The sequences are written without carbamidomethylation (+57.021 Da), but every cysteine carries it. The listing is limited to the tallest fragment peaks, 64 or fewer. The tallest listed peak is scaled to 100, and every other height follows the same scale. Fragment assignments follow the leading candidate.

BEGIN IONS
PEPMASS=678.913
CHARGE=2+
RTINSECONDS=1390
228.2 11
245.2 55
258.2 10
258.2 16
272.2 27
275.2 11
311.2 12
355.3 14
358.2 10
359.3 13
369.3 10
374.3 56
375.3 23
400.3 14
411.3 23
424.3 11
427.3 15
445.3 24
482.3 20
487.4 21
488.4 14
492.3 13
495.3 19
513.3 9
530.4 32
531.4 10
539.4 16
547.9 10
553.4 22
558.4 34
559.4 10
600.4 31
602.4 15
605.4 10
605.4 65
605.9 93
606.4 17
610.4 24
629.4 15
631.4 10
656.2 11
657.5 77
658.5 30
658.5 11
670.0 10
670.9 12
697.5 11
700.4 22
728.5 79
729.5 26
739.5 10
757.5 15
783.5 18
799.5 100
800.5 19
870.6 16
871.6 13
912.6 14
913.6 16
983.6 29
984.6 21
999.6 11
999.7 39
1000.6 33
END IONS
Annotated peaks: {"y2": 275.2, "y3": 374.3, "y4": 487.4, "y5": 600.4, "y6": 657.5, "y7": 728.5, "y8": 799.5, "y8 2+": 400.3, "y9": 912.6, "y10": 999.7, "y12 2+": 605.4, "b2": 245.2, "b3": 358.2, "b4": 445.3, "b5": 558.4, "b6": 629.4, "b7": 700.4, "b8": 757.5, "b9": 870.6, "b10": 983.6, "y2-NH3": 258.2, "b4-H2O": 427.3, "b8-H2O": 739.5, "a5": 530.4, "p-H2O 2+": 670.0, "b5 13C": 559.4, "y6 13C": 658.5, "y7 13C": 729.5, "y8 13C": 800.5, "b10 13C": 984.6}
Hits:
1) FPLSLAAGIIVQK (prob. 0.99)
Matched intensity: 61%
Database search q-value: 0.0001
From protein: Vacuolar membrane protease (PFF1, P38244)

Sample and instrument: The sample comes from Saccharomyces cerevisiae. Proteins were digested with trypsin. MS2 resolution: low (0.5 m/z tolerance).